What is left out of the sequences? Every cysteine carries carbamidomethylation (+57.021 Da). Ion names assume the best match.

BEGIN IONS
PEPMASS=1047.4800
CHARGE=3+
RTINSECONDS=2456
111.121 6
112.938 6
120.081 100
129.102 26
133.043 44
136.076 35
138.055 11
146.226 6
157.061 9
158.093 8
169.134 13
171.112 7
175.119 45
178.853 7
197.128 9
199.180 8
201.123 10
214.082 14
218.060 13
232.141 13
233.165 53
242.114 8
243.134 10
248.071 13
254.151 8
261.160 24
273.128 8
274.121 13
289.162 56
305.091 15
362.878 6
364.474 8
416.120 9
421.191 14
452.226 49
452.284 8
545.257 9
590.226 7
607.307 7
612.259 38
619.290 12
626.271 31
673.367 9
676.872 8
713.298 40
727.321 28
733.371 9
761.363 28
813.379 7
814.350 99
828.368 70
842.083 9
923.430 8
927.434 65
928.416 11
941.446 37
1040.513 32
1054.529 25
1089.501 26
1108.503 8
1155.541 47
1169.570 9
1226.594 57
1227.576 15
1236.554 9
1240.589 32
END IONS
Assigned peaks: 120.081 immonium F | 814.350 y7 | 927.434 y8 | 1226.594 y11 | 289.162 y3 | 233.165 int FL-CO | 452.226 y4 | 1155.541 y10 | 175.119 y1 | 133.043 immonium C(cam) | 713.298 y6 | 612.259 y5 | 136.076 immonium Y | 1040.513 y9 | 261.160 int FL | 305.091 int SCG | 248.071 int SC | 232.141 y2 | 218.060 int CG | 243.134 int LE | 158.093 y1-NH3 | 171.112 int VA
Proposed peptide: [Acetyl]-FCKGQVSTATFLESCGVADLITTCYGGR (probable, 90%)
Modifications: acetylation on the N-terminus | Source protein: Glycerol-3-phosphate dehydrogenase 1-like protein (GPD1L, Q8N335) | Location: 244-271 | Taxon: Homo sapiens | Precursor neutral mass: 3139.418 Da | Order not fixed by the main ion series: F1-V17

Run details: Derived from Homo sapiens. Tissue proteomics of breast adenocarcinoma biopsies was used to assess the functional state of cancer-associated fibroblasts by comparing tissue profiles with reference proteomes of primary mammary fibroblasts (quiescent, TGFβ- or IL-1β-treated) and a carcinoma cell line. This dataset holds the tumor-near tissue sections from three patients, cytoplasmic fractions, with repeat runs. Recorded for this sample: material: tumor-near breast tissue section; clinical group: breast adenocarcinoma; method: label-free LC-MS/MS, Q Exactive. Precursors were fragmented using HCD.